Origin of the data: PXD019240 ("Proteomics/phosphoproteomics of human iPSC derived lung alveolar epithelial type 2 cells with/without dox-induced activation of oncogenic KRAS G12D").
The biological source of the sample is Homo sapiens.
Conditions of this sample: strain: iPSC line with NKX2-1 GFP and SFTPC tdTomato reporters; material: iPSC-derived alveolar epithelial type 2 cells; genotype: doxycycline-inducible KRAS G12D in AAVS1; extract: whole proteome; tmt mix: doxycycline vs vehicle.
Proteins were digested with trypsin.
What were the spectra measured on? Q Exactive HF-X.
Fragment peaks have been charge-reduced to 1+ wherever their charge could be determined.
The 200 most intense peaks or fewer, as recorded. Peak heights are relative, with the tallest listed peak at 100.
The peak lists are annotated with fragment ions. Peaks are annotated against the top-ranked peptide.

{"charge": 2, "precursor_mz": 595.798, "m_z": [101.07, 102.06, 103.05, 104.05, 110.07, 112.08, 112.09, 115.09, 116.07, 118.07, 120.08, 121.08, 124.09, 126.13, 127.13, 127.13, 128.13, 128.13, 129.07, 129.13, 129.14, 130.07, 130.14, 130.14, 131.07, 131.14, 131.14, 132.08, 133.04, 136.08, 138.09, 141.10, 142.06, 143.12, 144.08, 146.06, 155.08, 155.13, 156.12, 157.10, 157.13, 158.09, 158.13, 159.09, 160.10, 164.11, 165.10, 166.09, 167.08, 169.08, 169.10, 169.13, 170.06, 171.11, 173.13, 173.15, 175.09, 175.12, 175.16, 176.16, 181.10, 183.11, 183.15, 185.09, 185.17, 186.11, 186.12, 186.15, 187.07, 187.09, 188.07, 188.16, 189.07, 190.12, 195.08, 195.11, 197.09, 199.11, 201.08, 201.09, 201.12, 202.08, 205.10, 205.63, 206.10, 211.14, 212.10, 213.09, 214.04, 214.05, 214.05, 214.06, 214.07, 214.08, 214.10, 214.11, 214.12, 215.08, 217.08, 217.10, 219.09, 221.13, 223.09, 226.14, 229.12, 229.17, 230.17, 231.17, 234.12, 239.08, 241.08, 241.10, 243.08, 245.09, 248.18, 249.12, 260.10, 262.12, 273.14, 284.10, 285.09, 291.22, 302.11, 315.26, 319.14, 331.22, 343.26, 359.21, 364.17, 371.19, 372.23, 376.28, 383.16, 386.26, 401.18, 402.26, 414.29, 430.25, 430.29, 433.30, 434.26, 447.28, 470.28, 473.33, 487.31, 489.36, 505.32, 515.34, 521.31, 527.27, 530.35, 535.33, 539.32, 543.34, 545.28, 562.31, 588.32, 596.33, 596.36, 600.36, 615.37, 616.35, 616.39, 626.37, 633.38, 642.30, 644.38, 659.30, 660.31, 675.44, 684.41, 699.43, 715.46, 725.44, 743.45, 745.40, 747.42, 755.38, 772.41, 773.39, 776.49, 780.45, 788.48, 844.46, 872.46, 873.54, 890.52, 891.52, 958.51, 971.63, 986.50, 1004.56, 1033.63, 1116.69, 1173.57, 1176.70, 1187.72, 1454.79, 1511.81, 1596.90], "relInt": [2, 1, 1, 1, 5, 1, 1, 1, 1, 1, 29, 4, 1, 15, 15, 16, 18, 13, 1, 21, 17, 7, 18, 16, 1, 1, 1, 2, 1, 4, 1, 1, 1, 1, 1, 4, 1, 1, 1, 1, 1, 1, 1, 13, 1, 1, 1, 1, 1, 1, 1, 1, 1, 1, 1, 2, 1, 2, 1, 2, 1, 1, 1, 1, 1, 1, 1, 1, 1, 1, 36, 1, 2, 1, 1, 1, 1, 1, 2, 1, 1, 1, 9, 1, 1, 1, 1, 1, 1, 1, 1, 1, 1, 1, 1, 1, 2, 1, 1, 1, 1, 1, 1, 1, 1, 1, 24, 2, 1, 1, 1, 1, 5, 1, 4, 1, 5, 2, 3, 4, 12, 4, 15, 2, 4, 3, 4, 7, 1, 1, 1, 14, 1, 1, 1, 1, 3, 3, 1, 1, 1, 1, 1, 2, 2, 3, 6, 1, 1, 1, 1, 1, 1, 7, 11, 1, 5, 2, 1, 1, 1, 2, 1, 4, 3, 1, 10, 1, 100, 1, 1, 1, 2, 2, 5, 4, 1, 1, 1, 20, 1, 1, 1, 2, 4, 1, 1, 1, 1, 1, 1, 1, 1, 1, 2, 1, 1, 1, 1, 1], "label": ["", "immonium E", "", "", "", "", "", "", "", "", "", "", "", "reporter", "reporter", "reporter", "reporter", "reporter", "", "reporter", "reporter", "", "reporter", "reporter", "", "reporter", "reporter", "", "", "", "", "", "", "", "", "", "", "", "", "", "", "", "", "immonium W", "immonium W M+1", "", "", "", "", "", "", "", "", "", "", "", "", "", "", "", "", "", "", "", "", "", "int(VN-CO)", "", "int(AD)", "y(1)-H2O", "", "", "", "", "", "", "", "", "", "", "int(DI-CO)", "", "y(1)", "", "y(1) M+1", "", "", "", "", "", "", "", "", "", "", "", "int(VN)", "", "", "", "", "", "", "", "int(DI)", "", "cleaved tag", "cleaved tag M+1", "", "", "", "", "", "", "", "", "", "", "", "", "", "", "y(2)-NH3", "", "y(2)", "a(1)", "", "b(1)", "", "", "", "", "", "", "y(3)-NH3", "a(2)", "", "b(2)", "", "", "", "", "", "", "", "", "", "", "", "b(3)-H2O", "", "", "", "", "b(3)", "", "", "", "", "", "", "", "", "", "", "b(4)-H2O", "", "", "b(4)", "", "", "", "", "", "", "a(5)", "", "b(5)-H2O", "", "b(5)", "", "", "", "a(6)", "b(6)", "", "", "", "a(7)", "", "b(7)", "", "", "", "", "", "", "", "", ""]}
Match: (tmt)-EADDIVNW (prob. 0.99)
Modified residues: a TMT 6/10/11-plex tag on the N-terminus; Formula: C50[13C]4H80N11[15N]O18; Calculated monoisotopic mass: 1189.5818 Da; Matched intensity: 56%; Bond coverage: 7 of 7; Taxon: Homo sapiens; Observed mass: 1189.581 Da; Peptide ends: one end was not made by the enzyme; Residues whose order the peaks leave open: none